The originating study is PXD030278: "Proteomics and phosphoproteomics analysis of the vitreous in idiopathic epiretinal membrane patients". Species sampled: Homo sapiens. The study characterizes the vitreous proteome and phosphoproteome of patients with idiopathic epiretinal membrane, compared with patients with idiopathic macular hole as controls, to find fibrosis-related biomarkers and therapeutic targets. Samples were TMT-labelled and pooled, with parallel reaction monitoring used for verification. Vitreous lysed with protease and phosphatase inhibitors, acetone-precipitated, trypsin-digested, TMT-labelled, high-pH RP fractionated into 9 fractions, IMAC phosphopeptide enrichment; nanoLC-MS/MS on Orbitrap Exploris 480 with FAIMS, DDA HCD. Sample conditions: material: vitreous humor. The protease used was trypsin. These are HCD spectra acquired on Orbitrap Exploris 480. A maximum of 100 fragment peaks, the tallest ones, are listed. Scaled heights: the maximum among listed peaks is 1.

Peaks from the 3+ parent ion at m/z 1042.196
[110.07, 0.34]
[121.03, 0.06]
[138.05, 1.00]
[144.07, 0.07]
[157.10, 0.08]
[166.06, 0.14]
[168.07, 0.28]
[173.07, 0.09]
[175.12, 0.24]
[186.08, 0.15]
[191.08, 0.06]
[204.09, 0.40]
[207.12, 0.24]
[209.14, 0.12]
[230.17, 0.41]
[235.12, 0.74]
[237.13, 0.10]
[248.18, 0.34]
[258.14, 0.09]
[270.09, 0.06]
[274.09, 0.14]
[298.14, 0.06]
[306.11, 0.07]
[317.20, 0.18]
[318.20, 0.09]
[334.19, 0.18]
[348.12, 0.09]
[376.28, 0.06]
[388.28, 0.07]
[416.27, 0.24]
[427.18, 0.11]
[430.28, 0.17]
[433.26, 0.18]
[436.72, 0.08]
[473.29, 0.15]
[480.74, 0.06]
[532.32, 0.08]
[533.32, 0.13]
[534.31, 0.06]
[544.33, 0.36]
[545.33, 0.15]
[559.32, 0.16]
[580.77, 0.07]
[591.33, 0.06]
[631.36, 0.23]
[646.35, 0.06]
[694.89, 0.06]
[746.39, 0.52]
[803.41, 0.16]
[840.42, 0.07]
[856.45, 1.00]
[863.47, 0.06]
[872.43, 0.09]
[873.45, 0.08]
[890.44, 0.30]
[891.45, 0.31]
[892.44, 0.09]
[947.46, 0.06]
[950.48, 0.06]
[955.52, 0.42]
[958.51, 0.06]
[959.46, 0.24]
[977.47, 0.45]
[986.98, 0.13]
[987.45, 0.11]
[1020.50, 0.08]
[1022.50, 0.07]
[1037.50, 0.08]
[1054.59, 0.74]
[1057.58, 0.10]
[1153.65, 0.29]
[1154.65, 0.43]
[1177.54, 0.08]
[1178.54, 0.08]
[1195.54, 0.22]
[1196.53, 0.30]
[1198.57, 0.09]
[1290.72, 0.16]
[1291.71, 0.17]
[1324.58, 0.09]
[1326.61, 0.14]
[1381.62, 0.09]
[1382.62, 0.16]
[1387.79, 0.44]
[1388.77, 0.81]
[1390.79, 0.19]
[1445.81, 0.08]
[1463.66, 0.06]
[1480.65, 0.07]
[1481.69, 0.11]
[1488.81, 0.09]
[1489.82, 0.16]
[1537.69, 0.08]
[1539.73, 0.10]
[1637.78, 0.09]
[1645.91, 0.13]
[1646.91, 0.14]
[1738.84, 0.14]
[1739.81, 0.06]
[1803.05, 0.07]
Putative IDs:
#1 (+229.16)-SVGASDGSSW(+31.99)EGVGVTPHVVVPAEEALAR, fairly high, 90%
Chemical formula: C132[13C]4H215N36[15N]O47
Calculated mass: 3123.5676 Da
Cleavages seen: 24 of 28
Protein: Retinol-binding protein 3 (RBP3, P10745)
Measured neutral mass: 3123.566 Da
Assignments:
| m/z | ion |
|---|---|
| 110.07 | Imm-H |
| 157.10 | internal VG |
| 175.12 | y1 |
| 207.12 | internal PH-28 |
| 209.14 | internal HV-28 |
| 230.17 | tag ion |
| 235.12 | internal PH |
| 237.13 | internal HV |
| 298.14 | internal PAE |
| 306.11 | internal SW(+31.99) |
| 317.20 | b1 |
| 334.19 | internal PHV |
| 348.12 | internal W(+31.99)E |
| 388.28 | a2 |
| 416.27 | b2 |
| 427.18 | internal PAEE |
| 430.28 | y4 |
| 433.26 | internal PHVV |
| 473.29 | b3 |
| 532.32 | internal PHVVV |
| 544.33 | b4 |
| 559.32 | y5 |
| 631.36 | b5 |
| 746.39 | b6 |
| 803.41 | b7 |
| 856.45 | y8 |
| 872.43 | b8-18 |
| 890.44 | b8 |
| 891.45 | b8 isotope |
| 955.52 | y9 |
| 959.46 | b9-18 |
| 977.47 | b9 |
| 1054.59 | y10 |
| 1153.65 | y11 |
| 1177.54 | b10-18 |
| 1178.54 | b10-18 isotope |
| 1195.54 | b10 |
| 1290.72 | y12 |
| 1324.58 | b11 |
| 1381.62 | b12 |
| 1382.62 | b12 isotope |
| 1387.79 | y13 |
| 1480.65 | b13 |
| 1488.81 | y14 |
| 1537.69 | b14 |